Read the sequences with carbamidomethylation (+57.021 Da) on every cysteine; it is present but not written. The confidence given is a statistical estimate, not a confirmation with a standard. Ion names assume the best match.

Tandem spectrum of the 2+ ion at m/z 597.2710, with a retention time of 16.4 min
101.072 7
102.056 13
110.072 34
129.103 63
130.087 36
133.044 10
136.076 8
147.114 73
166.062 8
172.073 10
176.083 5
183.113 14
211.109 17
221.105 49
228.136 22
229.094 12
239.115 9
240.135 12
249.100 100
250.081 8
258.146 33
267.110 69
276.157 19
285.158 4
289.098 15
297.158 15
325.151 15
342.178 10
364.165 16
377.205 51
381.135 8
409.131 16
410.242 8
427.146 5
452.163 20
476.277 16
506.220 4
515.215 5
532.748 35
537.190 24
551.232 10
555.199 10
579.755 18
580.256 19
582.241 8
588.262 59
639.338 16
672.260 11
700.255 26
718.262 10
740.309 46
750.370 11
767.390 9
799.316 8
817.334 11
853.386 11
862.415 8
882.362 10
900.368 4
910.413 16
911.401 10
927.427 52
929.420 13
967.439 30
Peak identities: 101.072 is imm. Q, 102.056 is a1, 110.072 is imm. H, 129.103 is y1-18, 130.087 is y1-17, 133.044 is imm. C(cam), 136.076 is imm. Y, 147.114 is y1, 239.115 is a2, 249.100 is b2-18, 258.146 is y2-18, 267.110 is b2, 276.157 is y2, 289.098 is internal CQ, 377.205 is y3, 409.131 is b3-18, 427.146 is b3, 452.163 is internal CQY, 476.277 is y4, 515.215 is b8-18(2+), 532.748 is y8(2+), 537.190 is b4-18, 551.232 is internal CQYV, 555.199 is b4, 588.262 is parent-18(2+), 639.338 is y5, 700.255 is b5-18, 718.262 is b5, 750.370 is y6-17, 767.390 is y6, 799.316 is b6-18, 817.334 is b6, 900.368 is b7-18, 927.427 is y7
Match: EHCQYVTEK
Posterior probability: 99%
PTMs: only the fixed ones
Calculated monoisotopic mass: 1192.5183 Da
Mass error: +7.7 ppm
Backbone bonds with an ion: 8 of 8
Protein: Fructose-bisphosphate aldolase B (ALDOB, P05062)
Residues: 200-208
Species: Homo sapiens
Neutral mass: 1192.527 Da

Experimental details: Sample organism: Homo sapiens. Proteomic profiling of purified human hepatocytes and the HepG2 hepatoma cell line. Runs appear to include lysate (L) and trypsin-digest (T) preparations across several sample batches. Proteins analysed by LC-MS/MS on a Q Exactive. The sample: method: Q Exactive, LC-MS/MS. Fragmented using HCD.